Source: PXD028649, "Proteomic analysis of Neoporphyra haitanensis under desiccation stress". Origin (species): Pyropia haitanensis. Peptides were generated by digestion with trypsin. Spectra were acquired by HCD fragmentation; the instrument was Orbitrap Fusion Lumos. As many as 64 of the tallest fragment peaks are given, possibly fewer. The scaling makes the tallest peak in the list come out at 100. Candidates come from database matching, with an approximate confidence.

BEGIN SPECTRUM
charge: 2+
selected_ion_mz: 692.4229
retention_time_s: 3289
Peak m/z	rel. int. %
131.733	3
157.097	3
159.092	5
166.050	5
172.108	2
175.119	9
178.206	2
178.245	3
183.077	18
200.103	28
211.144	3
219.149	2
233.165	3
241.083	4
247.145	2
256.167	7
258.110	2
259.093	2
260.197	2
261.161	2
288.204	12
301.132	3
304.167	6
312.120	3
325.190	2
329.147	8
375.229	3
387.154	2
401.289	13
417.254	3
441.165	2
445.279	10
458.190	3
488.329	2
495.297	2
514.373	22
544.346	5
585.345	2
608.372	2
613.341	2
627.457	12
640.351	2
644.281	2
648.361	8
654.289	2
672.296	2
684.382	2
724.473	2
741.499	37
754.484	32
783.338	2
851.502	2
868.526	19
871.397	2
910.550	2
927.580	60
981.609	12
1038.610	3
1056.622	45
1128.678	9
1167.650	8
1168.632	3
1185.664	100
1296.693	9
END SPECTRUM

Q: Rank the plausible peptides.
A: VGVFLNPLVGQLK (0.99)

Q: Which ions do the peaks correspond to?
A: {"y7": 754.48, "y8": 868.53, "y9": 981.61, "y4": 445.28, "y10": 1128.68, "b3": 256.17, "y5": 544.35, "b2": 157.10, "y8-NH3": 851.50, "y2": 260.20, "b6-NH3": 613.34}
Another precursor seems to contribute: AQEEWNILILR, charge 2, m/z 692.88; its peaks: y1 175.12, b2 200.10, y2 288.20, b3 329.15, y3 401.29, b4 458.19, y4 514.37, y5 627.46, y6 741.50, b7 871.40, y7 927.58, y8 1056.62, y9 1185.66